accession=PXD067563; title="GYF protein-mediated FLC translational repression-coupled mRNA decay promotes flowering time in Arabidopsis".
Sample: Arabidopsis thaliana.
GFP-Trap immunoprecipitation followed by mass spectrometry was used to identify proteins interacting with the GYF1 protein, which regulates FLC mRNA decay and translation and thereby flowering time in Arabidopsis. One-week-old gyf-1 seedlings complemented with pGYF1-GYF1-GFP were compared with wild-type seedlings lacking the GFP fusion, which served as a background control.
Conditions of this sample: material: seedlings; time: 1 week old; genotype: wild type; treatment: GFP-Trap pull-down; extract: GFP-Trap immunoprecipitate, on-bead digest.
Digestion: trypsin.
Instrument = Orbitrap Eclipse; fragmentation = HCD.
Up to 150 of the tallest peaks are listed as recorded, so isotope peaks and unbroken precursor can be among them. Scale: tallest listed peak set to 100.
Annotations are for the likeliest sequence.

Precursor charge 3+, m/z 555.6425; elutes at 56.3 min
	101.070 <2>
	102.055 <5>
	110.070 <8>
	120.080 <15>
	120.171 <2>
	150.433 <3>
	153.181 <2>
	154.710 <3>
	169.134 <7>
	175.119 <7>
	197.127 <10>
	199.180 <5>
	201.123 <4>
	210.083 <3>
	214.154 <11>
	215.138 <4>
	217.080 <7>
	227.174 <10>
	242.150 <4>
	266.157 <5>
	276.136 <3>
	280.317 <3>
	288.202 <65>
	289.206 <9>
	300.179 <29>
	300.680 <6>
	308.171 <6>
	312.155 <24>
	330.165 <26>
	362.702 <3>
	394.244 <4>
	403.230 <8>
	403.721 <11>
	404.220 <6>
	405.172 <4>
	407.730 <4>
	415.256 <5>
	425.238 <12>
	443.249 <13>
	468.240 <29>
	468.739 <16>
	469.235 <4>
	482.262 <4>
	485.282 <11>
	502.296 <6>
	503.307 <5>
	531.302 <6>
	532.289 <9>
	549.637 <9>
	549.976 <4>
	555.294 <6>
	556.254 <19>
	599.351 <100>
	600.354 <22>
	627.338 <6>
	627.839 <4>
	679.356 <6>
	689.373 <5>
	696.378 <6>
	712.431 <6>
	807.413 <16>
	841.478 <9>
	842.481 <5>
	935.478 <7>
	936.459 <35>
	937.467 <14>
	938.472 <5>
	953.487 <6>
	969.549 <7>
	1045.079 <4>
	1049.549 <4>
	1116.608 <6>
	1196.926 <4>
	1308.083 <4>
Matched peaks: 101.070: a1, 102.055: imm E, 110.070: imm H, 120.080: imm F, 169.134: int(PV-28), 175.119: y1, 197.127: int(PV), 214.154: a2, 242.150: b2, 266.157: b5-18(2+), 276.136: int(FQ), 288.202: y2, 289.206: y2 M+1, 300.179: y5(2+), 300.680: y5(2+) M+1, 308.171: int(VAH), 312.155: int(PVD), 394.244: b4-18, 403.230: y3, 403.721: b7-18(2+), 404.220: b7-18(2+) M+1, 425.238: int(IPVD), 468.240: b8-18(2+), 468.739: b8-18(2+) M+1, 502.296: y4, 531.302: b5-18, 532.289: b5-17, 549.637: precursor-18(3+), 549.976: precursor-18(3+) M+1, 599.351: y5, 600.354: y5 M+1, 627.338: y10(2+), 627.839: y10(2+) M+1, 679.356: b6-17, 689.373: b12(2+), 696.378: b6, 712.431: y6, 807.413: b7-17, 841.478: y7, 842.481: y7 M+1, 935.478: b8-18, 936.459: b8-17, 937.467: b8-17 M+1, 938.472: b8-17 M+2, 953.487: b8, 969.549: y8, 1049.549: b9-17, 1116.608: y9
Ranked matches:
  QLVAHFQEIPVDLR	0.99
Modified residues: none
Elemental formula: C76H121N21O21
Monoisotopic mass: 1663.9046 Da
Error: +0.6 ppm
Explained intensity: 79%
Bond coverage: 11 of 13
Precursor neutral mass: 1663.906 Da
Residues the ladder does not order: Q1-L2, V3-A4